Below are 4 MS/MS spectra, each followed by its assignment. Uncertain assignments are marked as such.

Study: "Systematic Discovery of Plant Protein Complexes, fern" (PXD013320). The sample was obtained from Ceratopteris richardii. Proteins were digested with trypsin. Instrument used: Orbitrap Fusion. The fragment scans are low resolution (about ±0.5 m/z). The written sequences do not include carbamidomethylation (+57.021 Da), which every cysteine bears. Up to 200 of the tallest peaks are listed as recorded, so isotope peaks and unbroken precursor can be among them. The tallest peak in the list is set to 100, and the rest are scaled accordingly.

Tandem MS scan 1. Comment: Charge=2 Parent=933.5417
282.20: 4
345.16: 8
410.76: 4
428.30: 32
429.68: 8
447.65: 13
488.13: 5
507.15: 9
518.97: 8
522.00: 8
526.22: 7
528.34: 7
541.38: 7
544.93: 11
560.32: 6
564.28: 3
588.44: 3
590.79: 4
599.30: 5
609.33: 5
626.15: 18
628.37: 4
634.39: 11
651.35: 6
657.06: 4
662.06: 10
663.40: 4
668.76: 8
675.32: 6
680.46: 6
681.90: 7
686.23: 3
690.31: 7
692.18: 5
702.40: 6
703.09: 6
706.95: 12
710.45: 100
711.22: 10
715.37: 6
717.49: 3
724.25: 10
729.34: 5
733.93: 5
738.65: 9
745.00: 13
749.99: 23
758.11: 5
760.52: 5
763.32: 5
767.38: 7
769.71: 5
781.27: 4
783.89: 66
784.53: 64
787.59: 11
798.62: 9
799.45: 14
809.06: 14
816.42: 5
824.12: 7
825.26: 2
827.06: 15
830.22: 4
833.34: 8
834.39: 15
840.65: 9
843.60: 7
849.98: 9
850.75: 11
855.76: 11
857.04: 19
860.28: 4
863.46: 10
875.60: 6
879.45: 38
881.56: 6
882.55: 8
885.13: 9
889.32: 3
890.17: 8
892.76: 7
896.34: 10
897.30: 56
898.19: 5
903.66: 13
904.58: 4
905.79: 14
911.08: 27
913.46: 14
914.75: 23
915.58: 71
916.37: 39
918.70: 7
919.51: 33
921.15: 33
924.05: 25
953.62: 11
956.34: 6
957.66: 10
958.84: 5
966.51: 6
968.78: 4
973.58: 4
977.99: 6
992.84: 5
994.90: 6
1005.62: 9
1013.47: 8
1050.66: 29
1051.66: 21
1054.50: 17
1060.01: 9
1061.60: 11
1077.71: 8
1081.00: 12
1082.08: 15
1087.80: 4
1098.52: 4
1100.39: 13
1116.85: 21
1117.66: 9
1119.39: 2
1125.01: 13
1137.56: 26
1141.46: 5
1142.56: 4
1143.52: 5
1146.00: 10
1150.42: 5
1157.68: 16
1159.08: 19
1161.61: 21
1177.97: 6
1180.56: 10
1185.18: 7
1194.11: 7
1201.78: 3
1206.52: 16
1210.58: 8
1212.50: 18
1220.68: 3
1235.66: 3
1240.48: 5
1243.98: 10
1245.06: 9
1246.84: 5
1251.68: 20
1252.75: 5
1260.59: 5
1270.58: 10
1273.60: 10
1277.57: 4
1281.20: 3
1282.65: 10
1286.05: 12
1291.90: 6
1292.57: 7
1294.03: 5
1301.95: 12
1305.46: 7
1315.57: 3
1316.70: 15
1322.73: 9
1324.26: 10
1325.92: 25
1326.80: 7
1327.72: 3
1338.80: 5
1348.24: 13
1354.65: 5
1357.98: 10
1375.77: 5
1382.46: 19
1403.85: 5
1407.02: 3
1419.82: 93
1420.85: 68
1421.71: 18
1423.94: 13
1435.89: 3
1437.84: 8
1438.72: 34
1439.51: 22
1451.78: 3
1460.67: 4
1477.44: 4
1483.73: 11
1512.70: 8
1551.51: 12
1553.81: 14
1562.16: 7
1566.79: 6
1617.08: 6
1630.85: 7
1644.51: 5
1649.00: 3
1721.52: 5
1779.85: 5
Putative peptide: SLVFPANSPADLIIPIAK
Confidence in the match: high, 99%
Intensity explained: 26%
Source protein: Peptide N-acetyl-beta-D-glucosaminyl asparaginase amidase A N-terminal domain-containing protein (KP509_27G009400, A0A8T2RGC8)
Residues whose order the peaks leave open: S1-V3, D11-L12, P15-K18
Identified fragments: [(710.45, "y14^2+"), (1419.82, "y14"), (1420.85, "y14 M+1"), (783.89, "y15^2+"), (1438.72, "b14"), (428.30, "y4"), (1050.66, "y10"), (1137.56, "y11"), (1051.66, "y10 M+1"), (1251.68, "y12"), (1212.50, "b12"), (913.46, "b9"), (799.45, "b8-NH3"), (953.62, "y9"), (662.06, "y13^2+"), (1322.73, "y13"), (882.55, "y8"), (541.38, "y5"), (1630.85, "b16-H2O"), (966.51, "b10-H2O"), (1566.79, "y15"), (1252.75, "y12 M+1"), (816.42, "b8"), (729.34, "b7"), (282.20, "b3-H2O")]

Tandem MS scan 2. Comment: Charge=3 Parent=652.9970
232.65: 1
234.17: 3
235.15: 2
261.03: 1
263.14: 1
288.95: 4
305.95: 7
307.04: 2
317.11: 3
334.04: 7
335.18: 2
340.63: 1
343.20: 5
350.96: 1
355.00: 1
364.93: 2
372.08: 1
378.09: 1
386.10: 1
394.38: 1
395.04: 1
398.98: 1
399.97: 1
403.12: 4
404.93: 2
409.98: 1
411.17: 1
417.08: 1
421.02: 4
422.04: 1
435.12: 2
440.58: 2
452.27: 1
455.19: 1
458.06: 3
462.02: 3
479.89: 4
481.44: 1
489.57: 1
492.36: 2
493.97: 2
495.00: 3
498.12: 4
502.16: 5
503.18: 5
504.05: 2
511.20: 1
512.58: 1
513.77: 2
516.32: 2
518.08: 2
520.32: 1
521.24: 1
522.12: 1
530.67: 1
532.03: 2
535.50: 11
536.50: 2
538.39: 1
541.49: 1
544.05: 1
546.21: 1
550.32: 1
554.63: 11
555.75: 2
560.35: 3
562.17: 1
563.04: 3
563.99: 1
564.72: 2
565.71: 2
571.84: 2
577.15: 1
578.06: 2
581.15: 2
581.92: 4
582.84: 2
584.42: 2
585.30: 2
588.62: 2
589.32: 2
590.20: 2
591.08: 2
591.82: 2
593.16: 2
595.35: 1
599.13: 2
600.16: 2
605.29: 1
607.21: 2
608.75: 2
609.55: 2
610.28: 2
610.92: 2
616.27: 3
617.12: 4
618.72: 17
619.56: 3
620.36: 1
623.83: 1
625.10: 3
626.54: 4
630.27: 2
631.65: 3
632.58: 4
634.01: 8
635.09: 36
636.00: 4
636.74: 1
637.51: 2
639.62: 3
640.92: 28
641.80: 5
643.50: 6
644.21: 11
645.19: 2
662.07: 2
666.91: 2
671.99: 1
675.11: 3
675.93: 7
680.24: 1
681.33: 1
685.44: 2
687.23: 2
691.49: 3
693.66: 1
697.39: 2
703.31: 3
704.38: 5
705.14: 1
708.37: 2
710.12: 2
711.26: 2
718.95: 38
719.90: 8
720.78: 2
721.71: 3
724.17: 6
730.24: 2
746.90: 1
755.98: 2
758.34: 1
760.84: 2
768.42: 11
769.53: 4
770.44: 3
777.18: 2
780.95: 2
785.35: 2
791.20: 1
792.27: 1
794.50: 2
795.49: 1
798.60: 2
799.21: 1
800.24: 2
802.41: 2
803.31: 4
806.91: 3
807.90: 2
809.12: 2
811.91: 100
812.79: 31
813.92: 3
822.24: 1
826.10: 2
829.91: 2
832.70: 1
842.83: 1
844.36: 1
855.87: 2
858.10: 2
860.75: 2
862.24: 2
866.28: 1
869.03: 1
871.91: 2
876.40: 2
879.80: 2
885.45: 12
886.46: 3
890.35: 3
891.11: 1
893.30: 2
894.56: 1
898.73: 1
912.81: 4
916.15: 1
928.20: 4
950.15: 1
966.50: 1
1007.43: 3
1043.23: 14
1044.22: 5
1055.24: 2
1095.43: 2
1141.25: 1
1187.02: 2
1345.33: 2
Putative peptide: WFSVSLQNNAESLHPAR with an M+1 precursor
Confidence in the match: high, 99%
Intensity explained: 29%
Source protein: Uncharacterized protein (KP509_09G067800, A0A8T2U166)
Residues whose order the peaks leave open: S5-L6, N8-H14, P15-R17
Identified fragments: [(811.91, "y15^2+"), (718.95, "y13^2+"), (618.72, "y11^2+"), (885.45, "y16^2+"), (768.42, "y14^2+"), (554.63, "y10^2+"), (334.04, "b2"), (343.20, "y3"), (502.16, "b4-H2O"), (403.12, "b3-H2O"), (421.02, "b3"), (422.04, "b3 M+1")]

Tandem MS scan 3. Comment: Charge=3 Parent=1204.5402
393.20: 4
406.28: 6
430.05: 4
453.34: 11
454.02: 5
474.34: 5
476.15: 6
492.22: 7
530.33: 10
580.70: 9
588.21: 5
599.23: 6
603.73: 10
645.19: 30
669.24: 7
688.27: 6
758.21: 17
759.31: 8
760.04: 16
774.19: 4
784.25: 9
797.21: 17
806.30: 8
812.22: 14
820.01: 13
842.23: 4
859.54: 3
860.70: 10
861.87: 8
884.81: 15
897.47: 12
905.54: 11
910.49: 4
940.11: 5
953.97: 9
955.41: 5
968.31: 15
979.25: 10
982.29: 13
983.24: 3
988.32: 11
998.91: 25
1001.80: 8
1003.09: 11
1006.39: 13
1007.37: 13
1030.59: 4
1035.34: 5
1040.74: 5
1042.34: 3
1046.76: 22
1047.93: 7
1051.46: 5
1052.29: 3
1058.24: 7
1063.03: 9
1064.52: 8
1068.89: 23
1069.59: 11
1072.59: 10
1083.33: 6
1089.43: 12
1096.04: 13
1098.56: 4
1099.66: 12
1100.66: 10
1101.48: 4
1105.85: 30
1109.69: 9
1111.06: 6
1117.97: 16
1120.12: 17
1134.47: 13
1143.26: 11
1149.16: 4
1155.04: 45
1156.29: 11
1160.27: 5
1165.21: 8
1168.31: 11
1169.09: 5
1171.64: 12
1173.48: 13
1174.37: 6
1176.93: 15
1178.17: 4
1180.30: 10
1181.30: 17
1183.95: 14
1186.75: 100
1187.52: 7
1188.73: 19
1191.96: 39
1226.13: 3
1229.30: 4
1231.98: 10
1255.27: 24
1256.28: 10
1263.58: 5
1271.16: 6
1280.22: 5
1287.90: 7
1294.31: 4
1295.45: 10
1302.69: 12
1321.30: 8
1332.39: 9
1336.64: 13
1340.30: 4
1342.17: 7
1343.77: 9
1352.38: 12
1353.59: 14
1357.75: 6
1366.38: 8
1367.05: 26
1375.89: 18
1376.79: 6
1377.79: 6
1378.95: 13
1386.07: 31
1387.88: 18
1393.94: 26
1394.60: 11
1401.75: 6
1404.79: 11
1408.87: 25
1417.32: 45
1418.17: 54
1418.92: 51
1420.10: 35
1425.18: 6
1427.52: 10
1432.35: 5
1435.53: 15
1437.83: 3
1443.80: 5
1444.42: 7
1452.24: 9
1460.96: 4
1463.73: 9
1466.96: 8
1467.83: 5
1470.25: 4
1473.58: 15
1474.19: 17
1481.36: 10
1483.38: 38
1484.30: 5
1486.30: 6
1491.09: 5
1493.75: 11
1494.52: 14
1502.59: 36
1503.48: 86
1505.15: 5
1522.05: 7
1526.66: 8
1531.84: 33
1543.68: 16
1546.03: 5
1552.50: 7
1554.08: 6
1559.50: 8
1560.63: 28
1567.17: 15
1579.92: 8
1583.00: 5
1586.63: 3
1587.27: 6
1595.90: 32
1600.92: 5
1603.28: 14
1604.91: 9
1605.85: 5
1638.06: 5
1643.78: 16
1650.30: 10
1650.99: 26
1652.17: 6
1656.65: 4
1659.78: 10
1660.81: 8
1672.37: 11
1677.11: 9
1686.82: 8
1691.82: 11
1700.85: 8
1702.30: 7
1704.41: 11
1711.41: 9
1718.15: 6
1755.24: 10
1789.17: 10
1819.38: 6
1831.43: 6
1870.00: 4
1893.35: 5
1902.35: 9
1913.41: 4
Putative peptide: ETFNPASCDGSPTNTFYVGGNTCQTFIDQGAVR
Confidence in the match: low, 40%
Runners-up: ETFNPASCDGSPTNTFYVGGNTCQTFLDQGAVR - low, 40%
Identified fragments under the best match: [(645.19, "y6"), (1560.63, "y29^2+"), (1006.39, "y9"), (1134.47, "y10"), (905.54, "y8"), (1427.52, "b26^2+"), (530.33, "y5"), (492.22, "b4"), (1263.58, "b12")]

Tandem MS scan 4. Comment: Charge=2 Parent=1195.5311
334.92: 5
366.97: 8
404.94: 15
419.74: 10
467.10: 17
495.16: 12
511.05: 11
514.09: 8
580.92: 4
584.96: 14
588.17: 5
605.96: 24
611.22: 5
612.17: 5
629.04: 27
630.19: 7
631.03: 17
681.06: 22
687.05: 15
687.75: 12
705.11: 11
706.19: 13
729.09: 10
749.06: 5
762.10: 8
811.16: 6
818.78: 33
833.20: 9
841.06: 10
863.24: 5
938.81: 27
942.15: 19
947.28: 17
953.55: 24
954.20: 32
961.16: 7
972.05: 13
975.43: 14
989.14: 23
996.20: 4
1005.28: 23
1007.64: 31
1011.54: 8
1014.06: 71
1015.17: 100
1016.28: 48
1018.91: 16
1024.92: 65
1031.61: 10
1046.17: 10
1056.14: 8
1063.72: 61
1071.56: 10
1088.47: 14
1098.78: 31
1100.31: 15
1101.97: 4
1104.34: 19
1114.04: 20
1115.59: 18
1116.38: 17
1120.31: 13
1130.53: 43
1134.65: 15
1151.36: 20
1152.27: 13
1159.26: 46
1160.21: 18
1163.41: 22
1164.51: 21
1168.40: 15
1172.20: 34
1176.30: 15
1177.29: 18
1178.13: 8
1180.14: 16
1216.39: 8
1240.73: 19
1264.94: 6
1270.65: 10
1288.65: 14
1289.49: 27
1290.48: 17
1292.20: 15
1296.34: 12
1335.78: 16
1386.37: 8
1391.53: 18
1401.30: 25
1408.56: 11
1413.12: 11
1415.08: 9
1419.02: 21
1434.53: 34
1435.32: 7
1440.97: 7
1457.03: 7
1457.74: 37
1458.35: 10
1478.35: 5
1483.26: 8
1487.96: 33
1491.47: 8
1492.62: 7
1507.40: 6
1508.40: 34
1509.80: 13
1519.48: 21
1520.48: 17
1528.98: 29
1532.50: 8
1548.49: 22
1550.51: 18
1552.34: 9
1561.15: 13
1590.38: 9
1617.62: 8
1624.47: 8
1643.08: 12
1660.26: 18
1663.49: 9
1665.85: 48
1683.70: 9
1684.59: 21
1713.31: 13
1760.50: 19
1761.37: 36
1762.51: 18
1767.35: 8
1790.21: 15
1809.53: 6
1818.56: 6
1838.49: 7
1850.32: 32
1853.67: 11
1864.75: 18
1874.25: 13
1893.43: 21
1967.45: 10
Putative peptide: FDHNDPDFLNAQFVFYDER with an M+1 precursor
Confidence in the match: low, 60%
Identified fragments: [(629.04, "b5"), (975.43, "y7"), (1288.65, "y10"), (514.09, "b4"), (630.19, "b5 M+1"), (611.22, "b5-H2O")]